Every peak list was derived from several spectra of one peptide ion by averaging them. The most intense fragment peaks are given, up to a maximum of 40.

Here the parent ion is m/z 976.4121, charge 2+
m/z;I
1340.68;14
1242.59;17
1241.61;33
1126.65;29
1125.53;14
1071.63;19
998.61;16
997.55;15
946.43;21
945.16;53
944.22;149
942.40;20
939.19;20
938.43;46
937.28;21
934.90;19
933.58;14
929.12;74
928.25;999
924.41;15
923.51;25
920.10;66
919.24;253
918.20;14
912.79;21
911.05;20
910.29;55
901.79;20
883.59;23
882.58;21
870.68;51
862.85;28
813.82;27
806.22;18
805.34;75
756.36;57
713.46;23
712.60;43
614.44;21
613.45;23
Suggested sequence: DLDSNS(+79.97)DKDGIVSESYK
Certainty: 0.55
Competing matches: DLDS(+79.97)NSDKDGIVSESYK (prob. 0.45)
Fragment annotation, assuming the first: y5+ 613.45; b6-H3PO4+ 614.44; y8+ 882.58; y16++ 919.24; b8-NH3+ 938.43; b12-H3PO4+ 1241.61; b12-H3PO4+ iso1 1242.59

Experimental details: The sample is from Plasmodium falciparum. The fragments were produced by CID. The fragment scans are low resolution (about ±0.5 m/z).